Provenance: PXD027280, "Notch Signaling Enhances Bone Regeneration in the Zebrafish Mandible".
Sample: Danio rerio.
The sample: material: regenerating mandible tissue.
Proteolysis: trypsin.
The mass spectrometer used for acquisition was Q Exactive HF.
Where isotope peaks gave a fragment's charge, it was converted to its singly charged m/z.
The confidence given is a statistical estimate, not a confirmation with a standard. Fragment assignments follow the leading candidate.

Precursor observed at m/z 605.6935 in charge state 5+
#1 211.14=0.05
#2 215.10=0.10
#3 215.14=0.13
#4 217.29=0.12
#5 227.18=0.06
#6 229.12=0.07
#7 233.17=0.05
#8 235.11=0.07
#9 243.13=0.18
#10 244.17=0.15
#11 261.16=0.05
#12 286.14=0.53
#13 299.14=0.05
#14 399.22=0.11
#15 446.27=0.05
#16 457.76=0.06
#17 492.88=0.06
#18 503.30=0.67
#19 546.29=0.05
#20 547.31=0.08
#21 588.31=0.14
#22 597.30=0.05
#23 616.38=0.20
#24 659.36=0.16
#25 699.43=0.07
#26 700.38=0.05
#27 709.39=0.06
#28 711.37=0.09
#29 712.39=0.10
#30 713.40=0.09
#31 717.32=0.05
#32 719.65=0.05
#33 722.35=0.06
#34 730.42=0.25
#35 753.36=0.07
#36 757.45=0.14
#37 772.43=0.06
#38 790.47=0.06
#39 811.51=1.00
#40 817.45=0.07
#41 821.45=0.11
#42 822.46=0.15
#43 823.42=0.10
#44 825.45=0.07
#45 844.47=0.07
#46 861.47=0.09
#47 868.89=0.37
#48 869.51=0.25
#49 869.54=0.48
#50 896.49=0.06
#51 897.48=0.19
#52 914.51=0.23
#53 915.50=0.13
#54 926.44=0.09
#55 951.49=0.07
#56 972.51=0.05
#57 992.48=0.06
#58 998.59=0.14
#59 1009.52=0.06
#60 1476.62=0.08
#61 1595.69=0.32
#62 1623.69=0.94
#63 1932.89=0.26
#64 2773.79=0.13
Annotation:
- int(PSN), 299.14
- y4, 446.27
- y9^2, 457.76
- b12^3, 492.88
- y5, 503.30
- y6, 616.38
- y7-NH3, 713.40
- y7, 730.42
- y8, 817.45
- b14^2, 868.89
- y9-H2O, 896.49
- y9-NH3, 897.48
- y9, 914.51
- b12, 1476.62
- a13, 1595.69
- b13, 1623.69
- b16-H2O, 1932.89
Peptide candidates:
- HNHGFM(ox)WNEHLGFILTC(cam)PSNLGTGLR (prob. 85%)
Formula: C134H198N40O37S2 | Mass error: +0.9 ppm | Backbone bonds with an ion: 9 of 25 | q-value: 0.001 | Protein match: creatine kinase (ckmb, A8E5L0) | Taxon: Danio rerio